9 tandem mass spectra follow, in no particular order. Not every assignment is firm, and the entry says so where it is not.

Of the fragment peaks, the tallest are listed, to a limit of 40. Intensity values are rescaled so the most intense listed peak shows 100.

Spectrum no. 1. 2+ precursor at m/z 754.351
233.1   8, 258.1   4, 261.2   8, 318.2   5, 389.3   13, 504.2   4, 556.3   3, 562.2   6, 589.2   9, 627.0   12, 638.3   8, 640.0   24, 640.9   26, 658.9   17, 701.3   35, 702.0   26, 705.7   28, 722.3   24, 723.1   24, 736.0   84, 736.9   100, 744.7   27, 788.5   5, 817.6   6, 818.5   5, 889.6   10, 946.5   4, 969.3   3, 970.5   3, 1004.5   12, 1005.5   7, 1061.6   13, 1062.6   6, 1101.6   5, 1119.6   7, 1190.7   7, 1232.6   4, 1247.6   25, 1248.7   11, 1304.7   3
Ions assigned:
mz,ion
389.3,y(3)
589.2,y(5)
946.5,y(8)
1061.6,y(9)
1190.7,y(10)
1247.6,y(11)
261.2,b(2)
318.2,b(3)
562.2,b(5)
1119.6,b(10)
1232.6,b(11)
258.1,y(2)-H2O
1101.6,b(10)-H2O
233.1,a(2)
1062.6,y(9) iso1
1248.7,y(11) iso1
Match: M(ox)LGEDE(cam)GNTVLEK [15%]; or M(ox)LGE(cam)DEGNTVLEK [10%]
These differ only in where the modification sits.

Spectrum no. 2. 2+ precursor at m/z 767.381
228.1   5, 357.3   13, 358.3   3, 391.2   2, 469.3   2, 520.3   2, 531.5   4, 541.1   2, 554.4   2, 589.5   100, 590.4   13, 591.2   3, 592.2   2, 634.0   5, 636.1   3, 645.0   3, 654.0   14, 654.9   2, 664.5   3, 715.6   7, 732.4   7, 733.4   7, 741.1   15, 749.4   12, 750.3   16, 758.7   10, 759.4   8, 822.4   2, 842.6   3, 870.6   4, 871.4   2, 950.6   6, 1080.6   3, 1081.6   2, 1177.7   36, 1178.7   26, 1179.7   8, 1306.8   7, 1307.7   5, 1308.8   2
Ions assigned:
mz,ion
391.2,y(3)
554.4,y(4)
870.6,y(7)
1080.6,y(9)
541.1,y(9) 2+
1177.7,y(10)
589.5,y(10) 2+
1306.8,y(11)
654.0,y(11) 2+
228.1,b(2)
357.3,b(3)
645.0,y(11)-H2O 2+
758.7,prec-H2O 2+
358.3,b(3) iso1
871.4,y(7) iso1
1081.6,y(9) iso1
1178.7,y(10) iso1
1307.7,y(11) iso1
Match: NIEPPLTSQYS(fo)TR [45%]; or NIEPPLTSQYST(fo)R [35%]; or NIEPPLT(fo)SQYSTR [5%]
These differ only in where the modification sits.

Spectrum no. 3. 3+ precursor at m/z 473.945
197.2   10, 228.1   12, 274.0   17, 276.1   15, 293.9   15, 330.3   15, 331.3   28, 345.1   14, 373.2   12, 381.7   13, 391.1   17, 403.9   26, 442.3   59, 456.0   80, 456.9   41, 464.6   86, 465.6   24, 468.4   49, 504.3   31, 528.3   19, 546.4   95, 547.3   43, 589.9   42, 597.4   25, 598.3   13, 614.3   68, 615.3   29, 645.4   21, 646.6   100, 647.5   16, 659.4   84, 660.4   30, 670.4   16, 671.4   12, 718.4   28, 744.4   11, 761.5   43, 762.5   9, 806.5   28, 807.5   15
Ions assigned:
mz,ion
331.3,y(3)
546.4,y(5)
659.4,y(6)
330.3,y(6) 2+
806.5,y(7)
403.9,y(7) 2+
589.9,y(10) 2+
646.6,y(11) 2+
614.3,b(5)
761.5,b(6)
597.4,b(5)-NH3
468.4,prec-H2O 3+
547.3,y(5) iso1
598.3,b(5)-NH3 iso1
615.3,b(5) iso1
660.4,y(6) iso1
762.5,b(6) iso1
807.5,y(7) iso1
Match: KLSD(cam)IFLSKPSK [70%]

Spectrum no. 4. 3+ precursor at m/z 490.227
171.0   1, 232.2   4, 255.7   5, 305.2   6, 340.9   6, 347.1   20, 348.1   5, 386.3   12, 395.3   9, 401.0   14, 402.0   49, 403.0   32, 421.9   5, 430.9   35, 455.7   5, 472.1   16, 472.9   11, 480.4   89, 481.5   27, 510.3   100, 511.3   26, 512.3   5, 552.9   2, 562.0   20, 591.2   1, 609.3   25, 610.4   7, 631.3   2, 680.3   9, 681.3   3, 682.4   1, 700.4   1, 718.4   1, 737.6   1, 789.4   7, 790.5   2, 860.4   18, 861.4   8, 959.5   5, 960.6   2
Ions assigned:
mz,ion
232.2,y(2)
347.1,y(3)
510.3,y(4)
255.7,y(4) 2+
609.3,y(5)
305.2,y(5) 2+
680.3,y(6)
340.9,y(6) 2+
631.3,b(5)
718.4,b(6)
789.4,b(7)
395.3,b(7) 2+
860.4,b(8)
430.9,b(8) 2+
959.5,b(9)
480.4,b(9) 2+
562.0,b(10) 2+
386.3,b(7)-H2O 2+
421.9,b(8)-H2O 2+
511.3,y(4) iso1
681.3,y(6) iso1
790.5,b(7) iso1
861.4,b(8) iso1
960.6,b(9) iso1
Match: REESESAAVYN(deam)GR [98%]
Monoisotopic mass: 1467.6590 Da
Intensity explained: 70%

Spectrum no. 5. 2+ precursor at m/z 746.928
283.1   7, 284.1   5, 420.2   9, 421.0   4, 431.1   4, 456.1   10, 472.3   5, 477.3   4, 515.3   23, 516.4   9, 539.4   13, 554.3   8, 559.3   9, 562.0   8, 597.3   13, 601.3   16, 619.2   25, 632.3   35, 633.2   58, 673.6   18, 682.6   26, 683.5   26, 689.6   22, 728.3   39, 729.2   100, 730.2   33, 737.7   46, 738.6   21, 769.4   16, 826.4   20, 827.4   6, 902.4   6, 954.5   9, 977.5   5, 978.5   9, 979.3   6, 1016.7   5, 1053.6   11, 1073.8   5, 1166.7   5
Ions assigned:
mz,ion
420.2,y(4)
729.2,y(6)
826.4,y(7)
954.5,y(8)
1053.6,y(9)
1166.7,y(10)
633.2,y(11) 2+
539.4,b(5)
1073.8,b(9)
737.7,prec-H2O 2+
730.2,y(6) iso1
827.4,y(7) iso1
Match: KVVIVKPH(cam)DEGSK [30%]; or KVVIVKPHD(cam)EGSK [25%]; or KVVIVKPHDE(cam)GSK [15%]
These differ only in where the modification sits.

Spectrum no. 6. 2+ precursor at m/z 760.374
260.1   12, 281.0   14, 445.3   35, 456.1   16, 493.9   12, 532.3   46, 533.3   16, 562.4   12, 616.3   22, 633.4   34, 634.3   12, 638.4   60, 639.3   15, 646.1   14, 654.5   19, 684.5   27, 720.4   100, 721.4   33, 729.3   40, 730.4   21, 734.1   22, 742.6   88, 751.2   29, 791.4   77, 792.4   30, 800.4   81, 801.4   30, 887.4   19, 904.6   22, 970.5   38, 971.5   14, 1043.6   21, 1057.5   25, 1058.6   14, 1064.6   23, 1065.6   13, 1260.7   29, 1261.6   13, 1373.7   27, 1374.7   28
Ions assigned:
mz,ion
260.1,y(2)
445.3,y(4)
532.3,y(5)
633.4,y(6)
720.4,y(7)
791.4,y(8)
904.6,y(9)
1064.6,y(10)
654.5,y(12) 2+
456.1,b(4)
616.3,b(5)
729.3,b(6)
800.4,b(7)
887.4,b(8)
1260.7,b(12)
1373.7,b(13)
970.5,b(9)-H2O
1057.5,b(10)-H2O
533.3,y(5) iso1
634.3,y(6) iso1
721.4,y(7) iso1
730.4,b(6) iso1
792.4,y(8) iso1
801.4,b(7) iso1
1058.6,b(10)-H2O iso1
1065.6,y(10) iso1
1261.6,b(12) iso1
1374.7,b(13) iso1
Match: (fo)-ALNEC(cam)IASTSNALK [90%]
Monoisotopic mass: 1518.7348 Da
Intensity explained: 73%

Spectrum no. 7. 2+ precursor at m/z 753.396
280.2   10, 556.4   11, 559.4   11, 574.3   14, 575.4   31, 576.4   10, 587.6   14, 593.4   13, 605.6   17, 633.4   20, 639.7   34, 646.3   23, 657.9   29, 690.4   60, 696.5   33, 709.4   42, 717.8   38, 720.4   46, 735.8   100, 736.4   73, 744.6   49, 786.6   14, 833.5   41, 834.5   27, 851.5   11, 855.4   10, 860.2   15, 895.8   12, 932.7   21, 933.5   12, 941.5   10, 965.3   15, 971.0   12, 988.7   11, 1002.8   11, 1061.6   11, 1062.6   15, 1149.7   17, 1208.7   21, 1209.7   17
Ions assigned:
mz,ion
633.4,y(5)
720.4,y(6)
833.5,y(7)
932.7,y(8)
1061.6,y(9)
1208.7,y(10)
574.3,b(5)
786.6,b(7)
280.2,b(3)-H2O
556.4,b(5)-H2O
855.4,b(8)-H2O
744.6,prec-H2O 2+
834.5,y(7) iso1
933.5,y(8) iso1
1209.7,y(10) iso1
Match: SPIFEVLSDD(cam)AKK [50%]; or SPIFEVLSD(cam)DAKK [15%]; or SPIFEVLSDDAK(cam)K [10%]
These differ only in where the modification sits.

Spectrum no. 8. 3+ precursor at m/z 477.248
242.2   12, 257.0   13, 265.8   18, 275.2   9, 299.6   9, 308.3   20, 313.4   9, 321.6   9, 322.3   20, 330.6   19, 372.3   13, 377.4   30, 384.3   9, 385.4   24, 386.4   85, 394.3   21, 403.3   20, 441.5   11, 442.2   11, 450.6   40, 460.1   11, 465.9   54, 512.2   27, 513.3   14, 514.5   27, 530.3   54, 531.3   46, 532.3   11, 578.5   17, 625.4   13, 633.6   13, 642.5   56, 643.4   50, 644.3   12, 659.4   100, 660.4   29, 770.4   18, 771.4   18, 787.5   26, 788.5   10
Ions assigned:
mz,ion
275.2,y(2)
403.3,y(3)
531.3,y(4)
659.4,y(5)
787.5,y(6)
394.3,y(6) 2+
530.3,b(4)
265.8,b(4) 2+
322.3,b(5) 2+
771.4,b(6)
386.4,b(6) 2+
514.5,b(8) 2+
578.5,b(9) 2+
642.5,b(10) 2+
770.4,y(6)-NH3
512.2,b(4)-H2O
625.4,b(5)-H2O
313.4,b(5)-H2O 2+
377.4,b(6)-H2O 2+
450.6,y(7) 2+ or b(7) 2+
532.3,y(4) iso1
660.4,y(5) iso1
788.5,y(6) iso1
Match: (fo)-HHVQIQQQQQK [85%]
Monoisotopic mass: 1428.7222 Da
Intensity explained: 70%

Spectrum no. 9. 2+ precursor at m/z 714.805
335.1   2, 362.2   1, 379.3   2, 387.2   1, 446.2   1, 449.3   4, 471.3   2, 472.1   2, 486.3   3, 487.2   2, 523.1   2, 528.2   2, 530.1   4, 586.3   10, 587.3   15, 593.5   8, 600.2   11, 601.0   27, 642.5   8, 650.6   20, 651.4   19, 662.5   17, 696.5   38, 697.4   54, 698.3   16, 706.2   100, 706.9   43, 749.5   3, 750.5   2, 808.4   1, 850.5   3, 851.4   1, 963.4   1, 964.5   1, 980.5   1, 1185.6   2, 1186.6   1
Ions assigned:
mz,ion
362.2,y(3)
449.3,y(4)
586.3,y(5)
749.5,y(6)
850.5,y(7)
593.5,y(10) 2+
650.6,y(11) 2+
963.4,b(8)-NH3
706.2,prec-H2O 2+
750.5,y(6) iso1
851.4,y(7) iso1
964.5,b(8)-NH3 iso1
Match: QDGS(fo)YTYHSTNK [80%]; or QDGSYT(fo)YHSTNK [5%]
These differ only in where the modification sits.

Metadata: The sample was obtained from Saccharomyces cerevisiae. The study asks whether the histone H3K4 methyltransferase complex SET1C/COMPASS interacts with and methylates the SWI/SNF remodeler subunit Snf2 in vivo. GFP-tagged Snf2 was affinity-purified with GFP nanobodies from wild-type and set1 deletion yeast strains (three biological replicates each, plus untagged controls), and co-purifying proteins and modifications were identified by LC-MS/MS. Cleavage enzyme: trypsin. Instrument of acquisition: Orbitrap Fusion. Fragment m/z values are accurate only to about 0.5.